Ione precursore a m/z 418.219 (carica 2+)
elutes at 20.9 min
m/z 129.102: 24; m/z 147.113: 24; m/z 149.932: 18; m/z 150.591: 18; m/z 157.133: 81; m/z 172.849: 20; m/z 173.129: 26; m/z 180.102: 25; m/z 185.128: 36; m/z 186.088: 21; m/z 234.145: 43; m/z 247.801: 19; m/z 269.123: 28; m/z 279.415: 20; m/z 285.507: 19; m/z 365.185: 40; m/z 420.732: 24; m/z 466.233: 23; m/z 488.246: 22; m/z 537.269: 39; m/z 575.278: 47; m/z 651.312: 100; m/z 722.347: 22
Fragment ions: 147.113 -> y1 | 234.145 -> y2 | 365.185 -> y3 | 466.233 -> y4 | 537.269 -> y5 | 651.312 -> y6 | 722.347 -> y7 | 185.128 -> b2 | 129.102 -> y1-H2O | 157.133 -> a2 | 186.088 -> AN internal
Candidate: LANATMSK (confident, 99%)
Theoretical neutral mass: 834.4269 Da; Intensity explained: 61%; Bond coverage: 7 of 7; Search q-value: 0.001; Protein match: RCK N-terminal domain-containing protein (MARPO_0055s0072, A0A2R6WVD4); Protein positions: 272-279; Observed mass: 834.423 Da; Stretches of unproven order: none

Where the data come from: The analysed material came from Marchantia polymorpha. Digestion protease: trypsin. Instrument: Orbitrap Exploris 480, HCD.